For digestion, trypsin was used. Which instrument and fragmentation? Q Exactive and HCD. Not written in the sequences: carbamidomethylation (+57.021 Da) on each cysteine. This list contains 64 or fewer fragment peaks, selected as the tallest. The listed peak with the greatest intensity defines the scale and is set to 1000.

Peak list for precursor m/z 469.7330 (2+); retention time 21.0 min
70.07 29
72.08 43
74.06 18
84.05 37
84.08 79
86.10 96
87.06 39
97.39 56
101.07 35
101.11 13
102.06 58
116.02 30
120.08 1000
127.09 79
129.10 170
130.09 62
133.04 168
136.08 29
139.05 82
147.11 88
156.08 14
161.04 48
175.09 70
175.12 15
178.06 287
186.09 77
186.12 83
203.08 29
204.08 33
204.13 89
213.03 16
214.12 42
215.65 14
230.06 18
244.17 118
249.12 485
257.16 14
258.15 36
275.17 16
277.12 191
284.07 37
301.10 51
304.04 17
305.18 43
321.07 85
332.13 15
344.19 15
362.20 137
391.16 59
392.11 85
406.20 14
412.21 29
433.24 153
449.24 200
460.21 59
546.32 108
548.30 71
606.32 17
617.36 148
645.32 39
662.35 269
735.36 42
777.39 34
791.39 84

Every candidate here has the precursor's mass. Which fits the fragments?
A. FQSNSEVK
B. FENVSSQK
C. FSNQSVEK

B, sequence FENVSSQK.

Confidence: very high
Marked peaks: y1 +K 147.11; y2 +Q 275.17; y3 +S 362.20; y4 +S 449.24; y5 +V 548.30; y6 +N 662.35; y7 +E 791.39; b2 +FE 277.12; b3 +N 391.16; y1-H2O 129.10; y1-NH3 130.09; y2-H2O 257.16; y2-NH3 258.15; y3-H2O 344.19; y6-NH3 645.32; a2 249.12; internal-NV-CO 186.12; internal-NV 214.12; immonium V 72.08; immonium E-H2O 84.05; immonium K-NH3 84.08; immonium N 87.06; immonium Q 101.07; immonium K 101.11; immonium E 102.06; immonium F 120.08